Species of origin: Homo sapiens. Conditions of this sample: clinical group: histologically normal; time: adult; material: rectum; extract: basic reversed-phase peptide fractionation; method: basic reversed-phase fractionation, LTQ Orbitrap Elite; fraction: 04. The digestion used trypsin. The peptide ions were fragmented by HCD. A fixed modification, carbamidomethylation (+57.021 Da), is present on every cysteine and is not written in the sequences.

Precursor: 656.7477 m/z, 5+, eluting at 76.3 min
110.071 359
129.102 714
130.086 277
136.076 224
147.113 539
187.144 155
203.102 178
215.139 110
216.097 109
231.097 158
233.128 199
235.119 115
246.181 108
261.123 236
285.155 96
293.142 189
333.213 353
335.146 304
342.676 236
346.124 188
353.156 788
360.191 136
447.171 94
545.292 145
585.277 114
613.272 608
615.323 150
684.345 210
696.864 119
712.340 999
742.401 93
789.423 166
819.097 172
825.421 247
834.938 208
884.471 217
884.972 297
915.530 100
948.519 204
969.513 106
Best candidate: SQHPYVLTEDTLKVYLNKFRQSSPDSVK (confident, 99%)
Modified residues: none | Molecular formula: C147H231N39O46 | Monoisotopic mass: 3278.6935 Da | Share of listed intensity explained: 90% | Cleavages seen: 14 of 27 | Precursor neutral mass: 3278.702 Da
Fragment ions:
712.340 b6
353.156 b3
129.102 y1-H2O
613.272 b5
147.113 y1
110.071 immonium H
333.213 y3
335.146 b3-H2O
884.972 y15^2 iso1
130.086 y1-NH3
825.421 b7
261.123 internal-PY
136.076 immonium Y
884.471 y15^2
684.345 a6
834.938 y14^2
948.519 y16^2
233.128 internal-PY-CO
346.124 internal-TED
203.102 internal-TE-CO
819.097 y21^3
231.097 internal-TE
187.144 internal-LT-CO
545.292 y5
360.191 internal-PYV
696.864 y12^2
235.119 internal-HP
585.277 a5
215.139 internal-LT
216.097 b2
246.181 y2
447.171 internal-TEDT
742.401 y19^3